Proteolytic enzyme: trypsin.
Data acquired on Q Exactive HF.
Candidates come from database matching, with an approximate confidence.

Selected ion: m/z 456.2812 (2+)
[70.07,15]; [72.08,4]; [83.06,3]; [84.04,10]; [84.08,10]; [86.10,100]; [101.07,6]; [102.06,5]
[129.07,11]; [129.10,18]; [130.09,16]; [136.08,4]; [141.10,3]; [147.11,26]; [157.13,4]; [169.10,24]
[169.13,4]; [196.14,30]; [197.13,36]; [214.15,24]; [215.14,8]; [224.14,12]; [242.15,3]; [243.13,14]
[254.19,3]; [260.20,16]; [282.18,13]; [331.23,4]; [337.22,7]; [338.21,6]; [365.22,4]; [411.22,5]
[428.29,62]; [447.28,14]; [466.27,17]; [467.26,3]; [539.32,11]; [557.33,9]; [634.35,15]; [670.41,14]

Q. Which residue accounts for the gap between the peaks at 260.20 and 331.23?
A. A gap of 71.03 fits alanine (A), residue mass 71.04.

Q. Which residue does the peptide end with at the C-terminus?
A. Lysine, K.

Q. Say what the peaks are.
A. P immonium = 70.07, E-H2O immonium = 84.04, K-NH3 immonium = 84.08, L/I immonium = 86.10, a1 = 101.07, E immonium = 102.06, y1-H2O = 129.10, y1-NH3 = 130.09, int PA-CO = 141.10, y1 = 147.11, int PA = 169.10, a2 = 214.15, int LE-CO = 215.14, b2-H2O = 224.14, b2 = 242.15, int LE = 243.13, y2 = 260.20, int PAI = 282.18, y3 = 331.23, b3-H2O = 337.22, b3-NH3 = 338.21, int LEPA = 411.22, y4 = 428.29, precursor-H2O++ = 447.28, b4-H2O = 466.27, y5-H2O = 539.32, y5 = 557.33, b6-H2O = 634.35, y6 = 670.41

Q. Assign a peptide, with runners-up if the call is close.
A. QILEPAIK (0.99)

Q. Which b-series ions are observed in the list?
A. b2.

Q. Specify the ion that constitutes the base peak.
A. The peak at m/z 86.10 is the ion L/I immonium, which here means the immonium ion of leucine or isoleucine.

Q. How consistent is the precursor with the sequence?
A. Against the calculated m/z of 456.2817, the error is -1.0 ppm.

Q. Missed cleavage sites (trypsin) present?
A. Zero.